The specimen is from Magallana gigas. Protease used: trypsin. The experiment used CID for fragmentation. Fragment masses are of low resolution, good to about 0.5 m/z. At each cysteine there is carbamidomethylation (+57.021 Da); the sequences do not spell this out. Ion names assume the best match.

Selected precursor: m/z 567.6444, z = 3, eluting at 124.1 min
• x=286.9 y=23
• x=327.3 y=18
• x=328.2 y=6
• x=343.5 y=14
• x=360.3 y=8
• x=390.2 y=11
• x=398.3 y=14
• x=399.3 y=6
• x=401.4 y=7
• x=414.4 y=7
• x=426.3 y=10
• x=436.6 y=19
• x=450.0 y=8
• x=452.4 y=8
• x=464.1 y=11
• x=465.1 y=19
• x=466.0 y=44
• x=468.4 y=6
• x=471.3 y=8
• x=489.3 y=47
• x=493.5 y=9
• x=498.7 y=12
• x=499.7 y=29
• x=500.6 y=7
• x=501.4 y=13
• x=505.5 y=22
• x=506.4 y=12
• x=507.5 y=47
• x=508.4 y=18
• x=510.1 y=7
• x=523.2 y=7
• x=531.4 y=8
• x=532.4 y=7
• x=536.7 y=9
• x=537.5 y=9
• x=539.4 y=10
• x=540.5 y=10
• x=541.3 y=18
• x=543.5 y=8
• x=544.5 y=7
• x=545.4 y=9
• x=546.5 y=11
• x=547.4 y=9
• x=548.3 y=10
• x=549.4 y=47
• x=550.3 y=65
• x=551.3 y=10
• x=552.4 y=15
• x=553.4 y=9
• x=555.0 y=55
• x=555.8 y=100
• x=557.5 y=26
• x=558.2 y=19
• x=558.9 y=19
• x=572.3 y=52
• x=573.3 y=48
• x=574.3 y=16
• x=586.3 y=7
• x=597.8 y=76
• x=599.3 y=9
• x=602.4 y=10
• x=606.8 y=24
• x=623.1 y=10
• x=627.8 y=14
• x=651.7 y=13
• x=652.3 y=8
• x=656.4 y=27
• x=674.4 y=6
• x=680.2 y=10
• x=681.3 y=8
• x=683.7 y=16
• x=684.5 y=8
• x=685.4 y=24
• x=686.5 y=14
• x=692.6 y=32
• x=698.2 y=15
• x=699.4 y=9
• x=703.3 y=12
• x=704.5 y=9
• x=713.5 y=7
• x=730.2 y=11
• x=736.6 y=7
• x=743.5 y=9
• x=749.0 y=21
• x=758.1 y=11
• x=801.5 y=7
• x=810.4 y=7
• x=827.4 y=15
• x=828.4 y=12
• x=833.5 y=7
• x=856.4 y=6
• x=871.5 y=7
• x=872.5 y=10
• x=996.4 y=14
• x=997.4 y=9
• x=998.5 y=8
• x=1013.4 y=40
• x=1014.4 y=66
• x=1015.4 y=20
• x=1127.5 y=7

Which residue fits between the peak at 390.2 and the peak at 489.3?
The gap comes to 99.1. The residue that fits is valine (V), residue mass 99.1.

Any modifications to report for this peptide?
The answer is no.

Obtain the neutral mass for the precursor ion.
With 1.00728 as the proton mass, (m/z − 1.00728) × 3 = 1699.911 Da.

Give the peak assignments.
b12-H2O 2+: 597.8
b11 2+: 550.3
y4: 489.3
b10 2+: 499.7
b13 2+: 656.4
b12 2+: 606.8
y6-H2O: 685.4
y6-H2O iso1: 686.5
y6: 703.3
b9 2+: 464.1
y3: 390.2
y14 2+: 758.1
y5: 602.4
b14 2+: 713.5
y8-H2O 2+: 414.4
b8: 856.4

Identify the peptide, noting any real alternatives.
ADLEQSVIAATLVNTR, probability 0.99

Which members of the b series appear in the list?
b8, b9, b10, b11, b12, b13 and b14.

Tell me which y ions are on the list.
y3, y4, y5, y6 and y14.